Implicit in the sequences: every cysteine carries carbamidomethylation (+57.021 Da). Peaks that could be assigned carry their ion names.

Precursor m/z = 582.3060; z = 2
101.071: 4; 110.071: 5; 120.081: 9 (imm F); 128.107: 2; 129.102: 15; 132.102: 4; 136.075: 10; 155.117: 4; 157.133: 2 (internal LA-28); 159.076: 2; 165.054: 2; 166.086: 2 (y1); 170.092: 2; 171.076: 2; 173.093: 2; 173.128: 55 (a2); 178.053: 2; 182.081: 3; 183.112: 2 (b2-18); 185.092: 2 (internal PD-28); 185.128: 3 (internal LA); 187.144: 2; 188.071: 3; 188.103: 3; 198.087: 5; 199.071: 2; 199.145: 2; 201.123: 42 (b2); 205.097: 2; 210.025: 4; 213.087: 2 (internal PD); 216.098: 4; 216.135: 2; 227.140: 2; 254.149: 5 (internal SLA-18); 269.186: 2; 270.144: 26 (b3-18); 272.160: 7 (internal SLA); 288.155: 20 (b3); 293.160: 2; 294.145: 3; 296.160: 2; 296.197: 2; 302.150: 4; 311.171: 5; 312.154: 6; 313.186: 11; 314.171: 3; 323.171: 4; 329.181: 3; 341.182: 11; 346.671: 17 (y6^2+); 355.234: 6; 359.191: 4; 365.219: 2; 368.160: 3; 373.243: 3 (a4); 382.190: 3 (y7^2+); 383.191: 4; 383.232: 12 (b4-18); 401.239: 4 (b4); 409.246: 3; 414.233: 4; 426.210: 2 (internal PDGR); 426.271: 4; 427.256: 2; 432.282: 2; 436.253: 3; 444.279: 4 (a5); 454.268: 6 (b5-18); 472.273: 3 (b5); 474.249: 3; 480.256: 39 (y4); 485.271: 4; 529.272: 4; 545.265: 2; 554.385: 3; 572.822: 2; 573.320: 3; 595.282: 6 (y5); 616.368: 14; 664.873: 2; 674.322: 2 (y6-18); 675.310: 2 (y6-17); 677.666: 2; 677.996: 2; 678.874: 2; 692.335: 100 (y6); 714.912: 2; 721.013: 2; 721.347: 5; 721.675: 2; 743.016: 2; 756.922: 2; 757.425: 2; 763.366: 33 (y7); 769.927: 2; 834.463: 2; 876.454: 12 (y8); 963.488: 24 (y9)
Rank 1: SLSLAPDGRTF [99%]
Modifications: none | Formula: C51H82N14O17 | Share of listed intensity explained: 65% | Protein match: Guanine nucleotide-binding protein G(I)/G(S)/G(T) subunit beta-2 (GNB2, P62879) | Residues: 189-199 | Observed mass: 1162.597 Da

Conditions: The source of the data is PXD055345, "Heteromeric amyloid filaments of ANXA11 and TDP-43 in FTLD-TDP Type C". The sample material stems from Homo sapiens. The sample: material: prefrontal cortex, sarkosyl-insoluble filament extract; clinical group: FTLD-TDP type C; extract: sarkosyl-insoluble, chymotrypsin digest; fraction: 4. Protease: chymotrypsin. MS2 spectra: HCD, acquired on Q Exactive Plus.